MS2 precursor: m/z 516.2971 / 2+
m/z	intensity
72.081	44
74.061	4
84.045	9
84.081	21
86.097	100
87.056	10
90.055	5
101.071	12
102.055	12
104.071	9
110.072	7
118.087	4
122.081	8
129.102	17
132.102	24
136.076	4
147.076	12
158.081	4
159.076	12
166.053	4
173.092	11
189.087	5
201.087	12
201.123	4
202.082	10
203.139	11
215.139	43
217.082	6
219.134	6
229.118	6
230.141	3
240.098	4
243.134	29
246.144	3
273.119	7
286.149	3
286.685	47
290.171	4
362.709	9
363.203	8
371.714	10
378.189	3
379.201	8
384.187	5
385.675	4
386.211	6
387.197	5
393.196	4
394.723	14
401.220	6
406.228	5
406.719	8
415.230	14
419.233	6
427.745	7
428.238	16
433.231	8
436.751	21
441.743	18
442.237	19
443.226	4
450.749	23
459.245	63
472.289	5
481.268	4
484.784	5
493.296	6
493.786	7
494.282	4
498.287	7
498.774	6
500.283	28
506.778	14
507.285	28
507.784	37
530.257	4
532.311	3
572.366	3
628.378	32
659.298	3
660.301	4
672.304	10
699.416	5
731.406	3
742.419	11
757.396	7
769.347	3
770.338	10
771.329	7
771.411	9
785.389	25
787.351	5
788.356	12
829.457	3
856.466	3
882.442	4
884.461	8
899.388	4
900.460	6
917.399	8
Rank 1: RETLKNSAL, very strong
Chemical formula: C43H78N14O15 | Calculated monoisotopic mass: 1030.5771 Da | Mass error: +2.5 ppm | Intensity explained: 40% | Protein: Glutamine--tRNA ligase (QARS1, P47897) | Position in protein: 21-29 | Observed mass: 1030.580 Da
Ions assigned: imm. T (74.061), imm. E-H2O (84.045), imm. K-NH3 (84.081), imm. L/I (86.097), imm. N (87.056), imm. E (102.055), y1 (132.102), y2 (203.139), internal-NSA (273.119), b2 (286.149), y3 (290.171), b6-H2O++ (362.709), b6-NH3++ (363.203), b6++ (371.714), b3 (387.197), b7-H2O++ (406.228), b7-NH3++ (406.719), b7++ (415.230), b8-H2O++ (441.743), b8-NH3++ (442.237), b8++ (450.749), a4 (472.289), b4 (500.283), p-H2O++ (507.285), p-NH3++ (507.784), y5 (532.311), b5 (628.378), b6 (742.419), b7 (829.457)

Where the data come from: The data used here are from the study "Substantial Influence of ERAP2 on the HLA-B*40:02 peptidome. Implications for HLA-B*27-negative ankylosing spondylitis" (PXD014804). The analysed material came from Homo sapiens. The sample: strain: HMy2.C1R transfected with HLA-B*40:02; material: B lymphoblastoid cells; extract: HLA class I-bound peptides (W6/32 immunoaffinity, acid elution). The experiment did not involve protease digestion of the sample. These are HCD spectra acquired on Q Exactive.